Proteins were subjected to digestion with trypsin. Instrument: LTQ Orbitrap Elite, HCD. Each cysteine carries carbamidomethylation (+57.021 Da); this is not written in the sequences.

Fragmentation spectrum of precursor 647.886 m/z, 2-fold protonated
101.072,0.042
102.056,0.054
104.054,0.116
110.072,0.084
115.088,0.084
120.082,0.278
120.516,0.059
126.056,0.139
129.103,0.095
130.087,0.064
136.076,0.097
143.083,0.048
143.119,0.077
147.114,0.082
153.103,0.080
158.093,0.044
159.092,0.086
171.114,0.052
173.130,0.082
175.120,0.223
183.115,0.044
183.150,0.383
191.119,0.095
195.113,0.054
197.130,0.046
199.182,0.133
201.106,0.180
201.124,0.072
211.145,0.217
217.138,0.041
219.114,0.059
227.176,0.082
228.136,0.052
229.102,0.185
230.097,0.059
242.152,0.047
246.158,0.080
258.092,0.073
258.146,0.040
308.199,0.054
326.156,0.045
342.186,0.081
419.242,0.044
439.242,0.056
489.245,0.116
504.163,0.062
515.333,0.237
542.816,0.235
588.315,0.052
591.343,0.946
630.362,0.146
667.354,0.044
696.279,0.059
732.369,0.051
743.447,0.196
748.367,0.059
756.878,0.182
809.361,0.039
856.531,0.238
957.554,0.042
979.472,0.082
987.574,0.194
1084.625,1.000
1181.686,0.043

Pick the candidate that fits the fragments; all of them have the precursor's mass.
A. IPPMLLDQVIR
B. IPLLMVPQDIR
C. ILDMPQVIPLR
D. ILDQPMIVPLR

A, sequence IPPMLLDQVIR. Matched b and y ion counts: 13 for A, 6 for B, 4 for C and 4 for D.

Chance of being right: 99%
Fragment assignments:
175.120 → y1
515.333 → y4
630.362 → y5
743.447 → y6
856.531 → y7
987.574 → y8
1084.625 → y9
542.816 → y9^2+
1181.686 → y10
591.343 → y10^2+
211.145 → b2
308.199 → b3
439.242 → b4
158.093 → y1-NH3
183.150 → a2
195.113 → int(PP)
199.182 → int(LL-CO)
201.106 → int(PM-CO)
227.176 → int(LL)
228.136 → int(QV)
229.102 → int(PM)
326.156 → int(PPM)
342.186 → int(PML)
667.354 → int(PPMLLD)
101.072 → Imm-Q
104.054 → Imm-M